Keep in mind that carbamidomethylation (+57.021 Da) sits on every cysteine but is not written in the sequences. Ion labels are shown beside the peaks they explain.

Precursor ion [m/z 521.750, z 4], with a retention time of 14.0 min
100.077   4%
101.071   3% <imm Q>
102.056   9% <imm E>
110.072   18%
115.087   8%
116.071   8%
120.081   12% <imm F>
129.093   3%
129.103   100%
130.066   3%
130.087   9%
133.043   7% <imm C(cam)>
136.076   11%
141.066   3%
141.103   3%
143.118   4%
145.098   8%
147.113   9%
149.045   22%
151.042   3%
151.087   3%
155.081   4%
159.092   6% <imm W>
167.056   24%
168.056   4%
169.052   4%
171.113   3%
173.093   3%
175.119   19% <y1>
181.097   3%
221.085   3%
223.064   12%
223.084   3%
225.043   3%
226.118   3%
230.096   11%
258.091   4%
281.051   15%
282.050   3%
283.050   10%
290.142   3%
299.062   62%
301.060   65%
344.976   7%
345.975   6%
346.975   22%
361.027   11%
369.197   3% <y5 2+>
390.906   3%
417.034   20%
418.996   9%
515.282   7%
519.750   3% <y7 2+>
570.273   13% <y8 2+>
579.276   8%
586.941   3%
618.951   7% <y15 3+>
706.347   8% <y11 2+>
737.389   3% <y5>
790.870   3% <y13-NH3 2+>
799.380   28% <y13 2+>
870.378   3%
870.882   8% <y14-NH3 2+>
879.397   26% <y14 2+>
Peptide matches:
- KTPCGEGSKTWDRFQMR | confident, 99%
Mods: only the fixed ones | Elemental formula: C88H138N28O27S2 | Calculated monoisotopic mass: 2082.9728 Da | Bond coverage: 8 of 16 | From protein: Small ribosomal subunit protein uS10 (RPS20, P60866) | Neutral mass: 2082.971 Da | Order not fixed by the main ion series: K1-T2, G5-E6, G7-K9, W11-D12, R13-M16

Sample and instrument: Derived from Homo sapiens. The sample: material: peripheral blood mononuclear cells; treatment: untreated control; extract: cytoplasmic proteins; method: LC-MS/MS, Q Exactive. Digest: trypsin. Fragmentation method: HCD.